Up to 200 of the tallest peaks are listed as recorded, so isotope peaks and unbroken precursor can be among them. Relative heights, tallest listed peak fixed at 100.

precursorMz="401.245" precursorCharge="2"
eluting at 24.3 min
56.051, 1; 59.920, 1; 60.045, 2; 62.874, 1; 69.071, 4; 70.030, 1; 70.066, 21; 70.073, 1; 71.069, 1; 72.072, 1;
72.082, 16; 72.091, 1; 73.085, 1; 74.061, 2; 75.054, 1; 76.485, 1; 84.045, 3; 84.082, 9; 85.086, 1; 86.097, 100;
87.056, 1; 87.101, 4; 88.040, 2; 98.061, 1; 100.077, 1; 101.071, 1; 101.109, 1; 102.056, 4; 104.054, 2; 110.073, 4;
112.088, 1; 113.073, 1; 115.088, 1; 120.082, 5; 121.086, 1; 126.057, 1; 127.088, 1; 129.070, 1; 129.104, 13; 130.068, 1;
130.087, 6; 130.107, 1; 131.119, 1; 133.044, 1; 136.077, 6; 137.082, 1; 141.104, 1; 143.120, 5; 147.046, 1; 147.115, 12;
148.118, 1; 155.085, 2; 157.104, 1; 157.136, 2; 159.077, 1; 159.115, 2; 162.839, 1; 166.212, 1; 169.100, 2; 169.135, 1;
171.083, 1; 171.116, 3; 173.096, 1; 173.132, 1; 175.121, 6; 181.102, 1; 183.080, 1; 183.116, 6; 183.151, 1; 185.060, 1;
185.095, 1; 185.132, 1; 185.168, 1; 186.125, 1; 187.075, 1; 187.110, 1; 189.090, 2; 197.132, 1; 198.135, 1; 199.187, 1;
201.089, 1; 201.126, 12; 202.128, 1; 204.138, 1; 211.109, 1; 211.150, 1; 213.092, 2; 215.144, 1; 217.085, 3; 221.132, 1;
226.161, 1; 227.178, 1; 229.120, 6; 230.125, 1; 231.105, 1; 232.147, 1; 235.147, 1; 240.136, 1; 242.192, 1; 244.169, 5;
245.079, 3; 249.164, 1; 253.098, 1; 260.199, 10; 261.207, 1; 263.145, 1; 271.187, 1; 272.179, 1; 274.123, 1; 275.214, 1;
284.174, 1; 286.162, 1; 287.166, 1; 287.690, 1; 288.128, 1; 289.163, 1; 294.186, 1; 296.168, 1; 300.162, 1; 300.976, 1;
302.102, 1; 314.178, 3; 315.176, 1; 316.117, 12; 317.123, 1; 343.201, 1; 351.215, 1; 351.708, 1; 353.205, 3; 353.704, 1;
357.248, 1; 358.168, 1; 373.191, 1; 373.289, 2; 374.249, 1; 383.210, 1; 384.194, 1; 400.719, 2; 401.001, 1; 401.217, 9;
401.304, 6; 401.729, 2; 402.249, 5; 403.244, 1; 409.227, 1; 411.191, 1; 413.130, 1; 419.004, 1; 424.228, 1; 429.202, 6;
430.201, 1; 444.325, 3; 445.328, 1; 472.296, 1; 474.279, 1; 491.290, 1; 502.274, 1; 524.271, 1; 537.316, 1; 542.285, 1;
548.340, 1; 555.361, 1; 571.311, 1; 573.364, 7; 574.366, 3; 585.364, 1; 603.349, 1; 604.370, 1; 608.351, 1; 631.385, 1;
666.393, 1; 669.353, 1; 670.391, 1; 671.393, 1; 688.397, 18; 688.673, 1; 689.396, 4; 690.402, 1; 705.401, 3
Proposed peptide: IDEAILK
P(correct): 99%
Modifications: none
Chemical formula: C36H64N8O12
Explained intensity: 55%
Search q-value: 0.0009
Protein's organism: Homo sapiens
Neutral mass: 800.475 Da
Specificity: one end was not made by the enzyme
Assignments: 84.045 [imm(E-H2O)] | 84.082 [imm(K-NH3)] | 85.086 [imm(K-NH3) isotope] | 86.097 [imm(L/I)] | 87.101 [imm(L/I) isotope] | 88.040 [imm(D)] | 101.109 [imm(K)] | 102.056 [imm(E)] | 129.104 [y1-H2O+] | 130.087 [y1-NH3+] | 130.107 [y1-H2O+ isotope] | 147.115 [y1+] | 148.118 [y1+ isotope] | 157.136 [int(AI-CO)] | 183.080 [int(EA-H2O)] | 185.132 [int(AI)] | 201.089 [int(EA)] | 201.126 [a2+] | 202.128 [a2+ isotope] | 211.109 [b2-H2O+] | 217.085 [int(DE-CO)] | 227.178 [int(IL)] | 229.120 [b2+] | 230.125 [b2+ isotope] | 245.079 [int(DE)] | 260.199 [y2+] | 316.117 [int(DEA)] | 317.123 [int(DEA) isotope] | 358.168 [b3+] | 373.289 [y3+] | 411.191 [b4-H2O+] | 429.202 [b4+] | 430.201 [b4+ isotope] | 444.325 [y4+] | 445.328 [y4+ isotope] | 524.271 [b5-H2O+] | 542.285 [b5+] | 555.361 [y5-H2O+] | 573.364 [y5+] | 574.366 [y5+ isotope] | 670.391 [y6-H2O+] | 671.393 [y6-H2O+ isotope] | 688.397 [y6+] | 689.396 [y6+ isotope] | 690.402 [y6+ 2nd isotope]

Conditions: In terms of species, the sample is from Homo sapiens. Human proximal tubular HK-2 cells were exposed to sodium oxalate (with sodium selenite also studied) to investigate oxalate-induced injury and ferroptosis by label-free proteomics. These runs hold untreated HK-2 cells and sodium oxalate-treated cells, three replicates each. Sample details: strain: HK-2; material: cells. The peptides result from digestion with trypsin. Note that the data were acquired on Q Exactive with HCD fragmentation.